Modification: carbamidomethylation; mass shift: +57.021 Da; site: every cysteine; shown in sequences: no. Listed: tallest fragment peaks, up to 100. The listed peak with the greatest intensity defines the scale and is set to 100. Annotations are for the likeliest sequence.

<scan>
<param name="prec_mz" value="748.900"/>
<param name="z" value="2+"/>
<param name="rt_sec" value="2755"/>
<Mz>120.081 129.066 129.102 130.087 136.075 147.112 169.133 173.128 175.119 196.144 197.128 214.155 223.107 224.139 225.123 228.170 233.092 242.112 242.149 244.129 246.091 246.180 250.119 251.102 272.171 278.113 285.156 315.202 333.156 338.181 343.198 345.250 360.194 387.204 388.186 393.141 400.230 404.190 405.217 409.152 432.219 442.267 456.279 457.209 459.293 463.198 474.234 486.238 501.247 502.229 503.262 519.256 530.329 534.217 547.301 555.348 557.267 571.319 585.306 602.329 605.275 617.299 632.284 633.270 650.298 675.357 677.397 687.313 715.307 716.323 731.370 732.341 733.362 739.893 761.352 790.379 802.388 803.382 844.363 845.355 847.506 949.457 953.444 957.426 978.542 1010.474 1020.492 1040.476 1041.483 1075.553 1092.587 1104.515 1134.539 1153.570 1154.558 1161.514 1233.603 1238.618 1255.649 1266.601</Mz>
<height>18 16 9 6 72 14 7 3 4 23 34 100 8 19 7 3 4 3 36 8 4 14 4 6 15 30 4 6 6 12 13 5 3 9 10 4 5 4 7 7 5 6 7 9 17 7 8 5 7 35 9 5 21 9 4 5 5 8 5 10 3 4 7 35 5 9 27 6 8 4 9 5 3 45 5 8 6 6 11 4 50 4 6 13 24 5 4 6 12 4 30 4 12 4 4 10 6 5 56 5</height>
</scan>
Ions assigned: 120.08 is Imm-F | 129.10 is y1-H2O | 130.09 is y1-NH3 | 136.08 is Imm-Y | 147.11 is y1 | 214.16 is a2 | 224.14 is b2-H2O | 225.12 is b2-NH3 | 228.17 is y2-H2O | 242.15 is b2 | 246.09 is NM internal | 246.18 is y2 | 250.12 is YN-CO internal | 278.11 is YN internal | 285.16 is ANV internal | 333.16 is FAN internal | 345.25 is y3 | 387.20 is b3-H2O | 388.19 is b3-NH3 | 404.19 is AFAN internal | 405.22 is b3 | 409.15 is YNM internal | 442.27 is y4-NH3 | 459.29 is y4 | 501.25 is b4-H2O | 502.23 is b4-NH3 | 519.26 is b4 | 530.33 is y5 | 632.28 is b5-H2O | 633.27 is b5-NH3 | 650.30 is b5 | 677.40 is y6 | 732.34 is b6-NH3 | 739.89 is precursor-H2O++ | 802.39 is b7-H2O | 803.38 is b7-NH3 | 847.51 is y8 | 949.46 is b8-H2O | 978.54 is y9 | 1020.49 is b9-H2O | 1075.55 is y10-NH3 | 1092.59 is y10 | 1134.54 is b10-H2O | 1233.60 is b11-H2O | 1238.62 is y11-NH3 | 1255.65 is y11
Interpretation: QIYNMVAFANVVK
Assignment confidence: very high
Mods: none | Calculated mass: 1495.7857 Da | Intensity explained: 66% | Backbone bonds with an ion: 10 of 12 | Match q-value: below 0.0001 | From protein: alpha-amylase (NEZAVI_LOCUS2885, A0A9P0EDS8) | Observed mass: 1495.785 Da | Order not shown by the fragments: Q1-I2, V6-A7
Further peaks fit a co-eluting peptide: VSGVVIPGSYELSYDQFQPR, 3+, precursor 747.71. Ions: 175.12 is y1 | 244.13 is b3 | 272.17 is y2 | 343.20 is b4 | 400.23 is y3 | 547.30 is y4 | 555.35 is b6 | 675.36 is y5 | 790.38 is y6 | 953.44 is y7 | 1040.48 is y8 | 1153.57 is y9

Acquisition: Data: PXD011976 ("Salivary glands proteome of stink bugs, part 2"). The material is from Nezara viridula. Conditions of this sample: material: salivary glands; sex and stage: mature female; extract: soluble protein extract, trypsin digest. The sample was digested using trypsin. Analysis was carried out on Q Exactive Plus.